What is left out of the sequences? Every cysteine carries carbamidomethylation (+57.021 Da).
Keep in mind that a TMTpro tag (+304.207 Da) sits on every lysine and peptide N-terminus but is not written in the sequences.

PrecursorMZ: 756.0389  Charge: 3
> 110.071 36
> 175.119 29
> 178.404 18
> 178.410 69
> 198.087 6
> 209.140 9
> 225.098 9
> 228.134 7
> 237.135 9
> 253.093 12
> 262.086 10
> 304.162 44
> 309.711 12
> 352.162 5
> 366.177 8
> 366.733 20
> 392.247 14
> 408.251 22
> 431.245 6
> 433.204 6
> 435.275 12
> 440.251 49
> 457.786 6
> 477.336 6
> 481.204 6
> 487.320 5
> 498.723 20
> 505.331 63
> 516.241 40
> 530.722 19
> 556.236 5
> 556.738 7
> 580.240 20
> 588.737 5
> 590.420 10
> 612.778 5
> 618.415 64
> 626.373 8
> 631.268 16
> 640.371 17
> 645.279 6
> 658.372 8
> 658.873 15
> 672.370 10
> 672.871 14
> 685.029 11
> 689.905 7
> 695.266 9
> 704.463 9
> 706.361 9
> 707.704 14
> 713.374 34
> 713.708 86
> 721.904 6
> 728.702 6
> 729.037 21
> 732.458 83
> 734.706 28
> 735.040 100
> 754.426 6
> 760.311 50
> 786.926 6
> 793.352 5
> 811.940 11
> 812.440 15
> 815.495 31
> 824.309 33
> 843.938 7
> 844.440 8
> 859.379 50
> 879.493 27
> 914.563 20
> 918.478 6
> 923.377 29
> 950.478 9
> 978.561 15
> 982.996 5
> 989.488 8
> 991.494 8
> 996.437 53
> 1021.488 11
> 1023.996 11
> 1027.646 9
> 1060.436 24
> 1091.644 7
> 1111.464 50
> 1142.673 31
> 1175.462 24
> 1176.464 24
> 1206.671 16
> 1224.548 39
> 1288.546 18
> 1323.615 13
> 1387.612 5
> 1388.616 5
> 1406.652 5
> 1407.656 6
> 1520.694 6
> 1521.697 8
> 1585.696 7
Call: SLINM[+15.9949]VLDHVEDM[+15.9949]EER
ID confidence: 0.99
Modified residues: oxidation on M5 and oxidation on M13
Formula: C88[13C]7H157N23[15N]2O34S2
Mass error: +0.3 ppm
Explained intensity: 60%
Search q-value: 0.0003
Source protein: DNA excision repair protein ERCC-6-like (ERCC6L, Q2NKX8)
Order not shown by the fragments: none
Marked peaks: y1 = 175.119, y2 = 304.162, y3 = 433.204, y4 = 580.240, y5 = 695.266, y6 = 824.309, y7 = 923.377, y8 = 1060.436, y8²⁺ = 530.722, y9 = 1175.462, y10 = 1288.546, y11 = 1387.612, b1 = 392.247, b2 = 505.331, b3 = 618.415, b4 = 732.458, b5 = 879.493, b6 = 978.561, b7 = 1091.644, b8 = 1206.671, b9²⁺ = 672.370, b10²⁺ = 721.904, b12²⁺ = 843.938, y4-CH4SO = 516.241, y5-CH4SO = 631.268, y6-CH4SO = 760.311, y7-CH4SO = 859.379, y8-CH4SO = 996.437, y8-CH4SO²⁺ = 498.723, y9-CH4SO = 1111.464, y10-CH4SO = 1224.548, y11-CH4SO = 1323.615, b2-H2O = 487.320, b5-CH4SO = 815.495, b6-CH4SO = 914.563, b7-CH4SO = 1027.646, b8-CH4SO = 1142.673, a2 = 477.336, a3 = 590.420, a4 = 704.463, p-CH4SO³⁺ = 734.706, int. DHV = 352.162, int. LDH = 366.177, int. DHVE = 481.204, imm H = 110.071, b9²⁺ M+1 = 672.871, b12²⁺ M+1 = 844.440, y9 M+1 = 1176.464, y11 M+1 = 1388.616

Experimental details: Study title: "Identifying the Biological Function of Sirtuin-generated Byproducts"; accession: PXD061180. Sampled organism(s): Homo sapiens. Conditions of this sample: strain: HCT116; material: cell lysate; extract: soluble fraction after 48-58 °C heat gradient; multiplexed treatments: water control, O-acetyl-ADP-ribose, ADP-ribose, nicotinamide, NAD, AMP (1 mM each). The protein sample was treated with trypsin for digestion. For these measurements the instrument was Orbitrap Fusion Lumos and fragmentation was done by HCD.